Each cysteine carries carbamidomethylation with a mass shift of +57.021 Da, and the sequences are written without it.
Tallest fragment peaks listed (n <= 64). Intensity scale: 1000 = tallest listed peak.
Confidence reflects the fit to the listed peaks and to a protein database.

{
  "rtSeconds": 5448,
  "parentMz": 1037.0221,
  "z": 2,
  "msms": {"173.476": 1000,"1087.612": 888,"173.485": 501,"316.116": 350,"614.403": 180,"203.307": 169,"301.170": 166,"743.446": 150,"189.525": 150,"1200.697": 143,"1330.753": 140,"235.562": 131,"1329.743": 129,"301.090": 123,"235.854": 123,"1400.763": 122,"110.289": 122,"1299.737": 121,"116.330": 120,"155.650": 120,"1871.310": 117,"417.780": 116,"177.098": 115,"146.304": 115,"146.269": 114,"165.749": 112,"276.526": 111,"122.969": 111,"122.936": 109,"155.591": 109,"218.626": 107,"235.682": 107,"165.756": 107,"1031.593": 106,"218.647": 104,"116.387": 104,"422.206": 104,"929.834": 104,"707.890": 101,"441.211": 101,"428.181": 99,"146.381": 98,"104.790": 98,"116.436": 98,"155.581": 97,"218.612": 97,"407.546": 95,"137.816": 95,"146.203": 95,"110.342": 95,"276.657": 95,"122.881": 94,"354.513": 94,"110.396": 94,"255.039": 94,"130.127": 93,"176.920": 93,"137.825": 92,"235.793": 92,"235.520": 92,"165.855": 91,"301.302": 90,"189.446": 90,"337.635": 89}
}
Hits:
1. EGEVEEAEIGSTVEQVVLR (fairly confident)
Elemental formula: C87H145N23O35
Share of listed intensity explained: 22%
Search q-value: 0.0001
Explained peaks: y(10) = 1087.612, b(3) = 316.116, y(5) = 614.403, y(6) = 743.446, y(11) = 1200.697, y(12) isotope = 1330.753, y(12) = 1329.743, y(13) = 1400.763

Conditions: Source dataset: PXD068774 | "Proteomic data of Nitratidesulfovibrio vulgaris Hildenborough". The biological material was derived from Nitratidesulfovibrio vulgaris str. Hildenborough. Sample details: strain: Hildenborough DSM 644; material: whole cell pellet; treatment: no sulfamethoxazole; dose: 0 µM; medium: hydrogen, acetate, sulfate; time: day 31, late stationary phase; extract: tryptic digest of crude extract. Digestion enzyme: trypsin. Fragmentation by HCD; spectra measured on Orbitrap Fusion.